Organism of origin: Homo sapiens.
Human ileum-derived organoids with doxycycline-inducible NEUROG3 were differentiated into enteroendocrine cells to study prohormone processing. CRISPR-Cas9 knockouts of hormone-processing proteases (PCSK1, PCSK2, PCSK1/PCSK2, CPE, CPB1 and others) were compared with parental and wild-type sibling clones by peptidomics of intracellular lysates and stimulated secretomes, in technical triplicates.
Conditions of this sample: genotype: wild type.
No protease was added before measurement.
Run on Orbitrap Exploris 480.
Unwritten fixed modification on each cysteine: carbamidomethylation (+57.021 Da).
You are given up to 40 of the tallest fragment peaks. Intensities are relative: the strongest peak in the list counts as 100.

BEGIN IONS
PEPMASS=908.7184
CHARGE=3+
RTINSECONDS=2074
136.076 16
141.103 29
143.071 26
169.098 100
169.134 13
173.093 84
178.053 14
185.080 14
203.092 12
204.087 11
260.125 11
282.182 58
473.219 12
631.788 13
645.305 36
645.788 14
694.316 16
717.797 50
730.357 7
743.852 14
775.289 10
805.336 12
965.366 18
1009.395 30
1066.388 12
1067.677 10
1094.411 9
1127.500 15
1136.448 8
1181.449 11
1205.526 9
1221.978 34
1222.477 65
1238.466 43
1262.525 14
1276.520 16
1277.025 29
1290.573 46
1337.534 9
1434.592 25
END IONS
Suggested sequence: PALPSCKEDEYPVGSECCPKCSPG [0.99]
Molecular formula: C112H174N30O41S4; Monoisotopic mass: 2723.1336 Da; Explained intensity: 64%; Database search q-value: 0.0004; From protein: Tumor necrosis factor receptor superfamily member 14 (TNFRSF14, Q92956); Protein positions: 37-60; Measured neutral mass: 2723.133 Da
Ion assignments:
173.093  y2
260.125  y3
645.305  y6
805.336  y7
965.366  y8
1094.411  y9
1181.449  y10
1238.466  y11
1337.534  y12
1434.592  y13
717.797  y13^2+
169.098  b2
282.182  b3
1127.500  b10
1290.573  b11
645.788  b11^2+
694.316  b12^2+
743.852  b13^2+
141.103  a2
473.219  int(PSCK)
136.076  immonium Y